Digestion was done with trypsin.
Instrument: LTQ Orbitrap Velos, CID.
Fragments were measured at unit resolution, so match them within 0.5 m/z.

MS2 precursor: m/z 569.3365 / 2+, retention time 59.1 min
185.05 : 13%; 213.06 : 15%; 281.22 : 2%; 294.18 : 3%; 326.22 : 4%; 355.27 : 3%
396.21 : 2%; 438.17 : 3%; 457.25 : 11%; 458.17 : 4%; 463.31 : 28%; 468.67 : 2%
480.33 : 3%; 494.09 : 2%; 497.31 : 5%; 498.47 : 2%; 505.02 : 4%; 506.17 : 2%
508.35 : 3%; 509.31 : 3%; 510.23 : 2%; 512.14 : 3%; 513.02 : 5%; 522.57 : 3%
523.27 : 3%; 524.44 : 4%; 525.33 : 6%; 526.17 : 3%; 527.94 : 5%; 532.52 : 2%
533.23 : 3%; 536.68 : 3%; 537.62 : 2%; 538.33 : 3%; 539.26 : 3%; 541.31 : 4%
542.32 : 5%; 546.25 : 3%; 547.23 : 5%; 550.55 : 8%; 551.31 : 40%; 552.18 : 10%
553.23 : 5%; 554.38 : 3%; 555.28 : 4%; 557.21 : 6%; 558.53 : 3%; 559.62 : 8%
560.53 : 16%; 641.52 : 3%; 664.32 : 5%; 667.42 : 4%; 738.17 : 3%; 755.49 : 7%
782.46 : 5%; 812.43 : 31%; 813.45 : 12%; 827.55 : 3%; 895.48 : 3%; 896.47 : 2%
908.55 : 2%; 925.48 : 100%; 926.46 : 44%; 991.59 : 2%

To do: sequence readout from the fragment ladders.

The neutral mass calculated from the precursor m/z 569.3365 and charge 2+ is 1136.658 Da.

The y-ion series, read from the C-terminus, with a start of 19.018 (water plus a proton):
y2 294.18: +275.16 = a gap (could be F + K/Q, or K/Q + M(+15.99), in either order)
y3 457.25: +163.07 = Y
y? 755.49: +298.24 = a gap, not read here
y? 812.43: +56.94 = G
y? 925.48: +113.05 = L/I
Intact peptide (MH+) less the final y ion: 212.19 = a gap (could be D + P, or L/I + V, in either order)

Here is the b series, read from the N-terminus and starting from a proton (1.007):
b2 213.06: +212.05 = a gap (could be D + P, or L/I + V, in either order)
b3 326.22: +113.16 = L/I
b5 497.31: +171.09 = a gap (could be G + N, in either order)
b? 991.59: +494.28 = a gap, not read here
The last b ion falls 128.07 short of MH+ minus water, which corresponds to K/Q

The complement of y 755.49 lies 114.13 from b 497.31: N
The complement of y 457.25 lies 184.11 from b 497.31: a gap (could be A + L/I, or P + S, in either order)
The complement of y 294.18 lies 147.10 from b 991.59: F

What the steps support is (212.05 Da)LGN(184.11 Da)YF(K/Q); they leave the rest open. L stands for leucine or isoleucine, which have the same mass.

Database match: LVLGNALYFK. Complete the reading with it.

212.05 = LV (calculated 212.152)
184.11 = AL (calculated 184.121)
The peptide's calculated mass is 1136.659 Da.

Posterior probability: 0.99
Marked peaks:
294.18 → y(2)
457.25 → y(3)
755.49 → y(6)
812.43 → y(7)
925.48 → y(8)
463.31 → y(8)^2
213.06 → b(2)
326.22 → b(3)
497.31 → b(5)
991.59 → b(9)
908.55 → y(8)-17
480.33 → b(5)-17
551.31 → b(6)-17
664.32 → b(7)-17
827.55 → b(8)-17
185.05 → a(2)
355.27 → a(4)
560.53 → parent-18^2
458.17 → y(3) M+1
552.18 → b(6)-17 M+1
813.45 → y(7) M+1
926.46 → y(8) M+1